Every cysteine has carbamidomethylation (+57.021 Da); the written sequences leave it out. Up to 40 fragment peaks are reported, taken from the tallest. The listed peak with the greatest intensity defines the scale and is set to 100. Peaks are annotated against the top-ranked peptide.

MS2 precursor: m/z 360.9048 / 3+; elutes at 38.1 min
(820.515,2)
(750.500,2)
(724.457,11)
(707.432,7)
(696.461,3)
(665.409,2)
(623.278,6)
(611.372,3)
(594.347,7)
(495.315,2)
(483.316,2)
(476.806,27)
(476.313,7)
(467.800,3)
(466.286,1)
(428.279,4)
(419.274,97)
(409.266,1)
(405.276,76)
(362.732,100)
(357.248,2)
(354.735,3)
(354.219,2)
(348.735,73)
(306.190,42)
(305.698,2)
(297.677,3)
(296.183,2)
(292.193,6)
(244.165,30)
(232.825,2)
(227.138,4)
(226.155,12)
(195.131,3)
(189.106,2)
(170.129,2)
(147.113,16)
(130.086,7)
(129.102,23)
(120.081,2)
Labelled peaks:
- 147.113: y1
- 244.165: y2
- 357.248: y3
- 483.316: b4
- 611.372: b5
- 306.190: b5 2+
- 724.457: b6
- 362.732: b6 2+
- 419.274: b7 2+
- 467.800: b8 2+
- 129.102: y1-H2O
- 130.086: y1-NH3
- 226.155: y2-H2O
- 227.138: y2-NH3
- 296.183: b2-NH3
- 409.266: b3-NH3
- 466.286: b4-NH3
- 594.347: b5-NH3
- 297.677: b5-NH3 2+
- 707.432: b6-NH3
- 354.219: b6-NH3 2+
- 820.515: b7-NH3
- 696.461: a6
Candidate: RRLGQLLPK
Match confidence: very strong
Formula: C48H89N17O11; Precursor error: -0.2 ppm; Intensity explained: 63%

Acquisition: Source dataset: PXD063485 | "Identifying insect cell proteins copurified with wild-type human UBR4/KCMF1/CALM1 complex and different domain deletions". Biological source: Trichoplusia ni. Sample conditions: strain: High Five cells; material: purified recombinant human UBR4/KCMF1/CALM1 complex with copurified insect proteins; extract: HisTrap affinity and size-exclusion purification. Protein cleavage by trypsin. MS2 spectra: HCD, acquired on Orbitrap Exploris 480.